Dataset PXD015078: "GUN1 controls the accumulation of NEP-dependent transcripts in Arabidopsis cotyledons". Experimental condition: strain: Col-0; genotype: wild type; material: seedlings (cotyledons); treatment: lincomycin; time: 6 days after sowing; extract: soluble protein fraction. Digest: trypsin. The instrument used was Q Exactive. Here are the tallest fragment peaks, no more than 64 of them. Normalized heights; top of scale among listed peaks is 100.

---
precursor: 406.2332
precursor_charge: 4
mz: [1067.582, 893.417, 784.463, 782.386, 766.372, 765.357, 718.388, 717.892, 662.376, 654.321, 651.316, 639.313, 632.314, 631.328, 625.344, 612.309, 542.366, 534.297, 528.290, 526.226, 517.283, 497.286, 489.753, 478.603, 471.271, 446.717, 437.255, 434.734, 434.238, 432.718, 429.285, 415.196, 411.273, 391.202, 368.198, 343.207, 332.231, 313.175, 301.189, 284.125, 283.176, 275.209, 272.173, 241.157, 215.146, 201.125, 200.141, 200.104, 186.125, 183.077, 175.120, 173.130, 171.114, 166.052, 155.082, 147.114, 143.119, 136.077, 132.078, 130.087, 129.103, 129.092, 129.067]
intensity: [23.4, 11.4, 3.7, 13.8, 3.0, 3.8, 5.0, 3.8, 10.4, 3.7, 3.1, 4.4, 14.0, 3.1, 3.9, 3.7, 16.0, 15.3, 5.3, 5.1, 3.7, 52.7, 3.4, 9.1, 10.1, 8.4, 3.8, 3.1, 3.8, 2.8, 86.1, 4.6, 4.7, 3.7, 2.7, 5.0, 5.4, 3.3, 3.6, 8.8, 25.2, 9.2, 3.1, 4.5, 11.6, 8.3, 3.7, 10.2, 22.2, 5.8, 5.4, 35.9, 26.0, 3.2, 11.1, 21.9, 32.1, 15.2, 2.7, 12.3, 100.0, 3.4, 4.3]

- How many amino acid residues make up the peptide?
  17 residues.

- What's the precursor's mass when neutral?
  1620.904 Da; that is (m/z − 1.00728) times 4.

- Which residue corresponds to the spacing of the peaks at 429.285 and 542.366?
  The separation is 113.081, consistent with leucine or isoleucine (L/I) at residue mass 113.084.

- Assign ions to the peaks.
  129.103 is y_1-H2O, 130.087 is y_1-NH3, 143.119 is a_2, 147.114 is y_1, 171.114 is b_2, 215.146 is y_4^2+, 275.209 is y_2, 283.176 is int(KPG), 284.125 is int(PGE), 332.231 is y_3, 411.273 is y_4-H2O, 429.285 is y_4, 526.226 is int(PGEGGQ), 534.297 is y_11^2+, 542.366 is y_5, 625.344 is y_13-NH3^2+, 662.376 is y_14^2+, 717.892 is y_15-NH3^2+, 718.388 is y_15-NH3^2+ isotope, 784.463 is y_8, 1067.582 is y_11

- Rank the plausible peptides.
  VAQGAKPGEGGQLPGKK, firm, 99%

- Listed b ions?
  b2.

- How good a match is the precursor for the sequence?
  With a calculated m/z of 406.2310, the error comes to +5.5 ppm.